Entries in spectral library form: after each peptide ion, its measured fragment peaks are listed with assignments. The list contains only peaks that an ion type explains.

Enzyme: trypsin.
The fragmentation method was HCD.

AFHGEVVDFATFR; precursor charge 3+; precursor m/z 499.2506
```text
1) 102.055	7 (E immonium)
2) 110.071	60 (H immonium)
3) 120.081	100 (F immonium)
4) 158.093	7 (y1-NH3)
5) 175.119	33 (y1)
6) 305.161	6 (y2-NH3)
7) 322.188	6 (y2)
8) 324.130	5 (internal HGE)
9) 356.171	10 (b3)
10) 413.192	6 (b4)
11) 423.235	28 (y3)
12) 476.261	5 (y4-H2O)
13) 494.273	36 (y4)
14) 514.241	5 (a5)
15) 542.236	28 (b5)
16) 613.310	8 (a6)
17) 641.302	19 (b6)
18) 641.346	13 (y5)
19) 756.368	27 (y6)
20) 855.398	11 (b8)
```
Assignment confidence: 99%

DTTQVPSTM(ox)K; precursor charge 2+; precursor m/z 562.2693
```text
1) 101.071	8 (Q immonium)
2) 129.102	6 (y1-H2O)
3) 130.086	4 (y1-NH3)
4) 147.113	4 (y1)
5) 167.082	4 (internal PS-H2O)
6) 185.092	3 (internal PS)
7) 189.087	23 (a2)
8) 199.072	14 (b2-H2O)
9) 212.103	13 (internal TQ-H2O)
10) 217.082	24 (b2)
11) 230.114	42 (internal TQ)
12) 249.091	3 (internal TM(ox))
13) 290.144	3 (y5(2+))
14) 294.149	13 (y2)
15) 300.119	23 (b3-H2O)
16) 318.130	4 (b3)
17) 329.181	4 (internal TQV)
18) 331.198	7 (y3-CH4SO)
19) 377.185	3 (y3-H2O)
20) 394.703	3 (y7-H2O(2+))
21) 395.195	12 (y3)
22) 418.231	5 (y4-CH4SO)
23) 428.178	10 (b4-H2O)
24) 433.173	7 (internal PSTM(ox))
25) 446.189	7 (b4)
26) 482.229	10 (y4)
27) 515.282	67 (y5-CH4SO)
28) 579.281	100 (y5)
29) 614.349	19 (y6-CH4SO)
30) 678.350	26 (y6)
31) 789.379	7 (y7-NH3)
32) 806.407	7 (y7)
33) 843.458	8 (y8-CH4SO)
34) 907.452	5 (y8)
```
Assignment confidence: 99%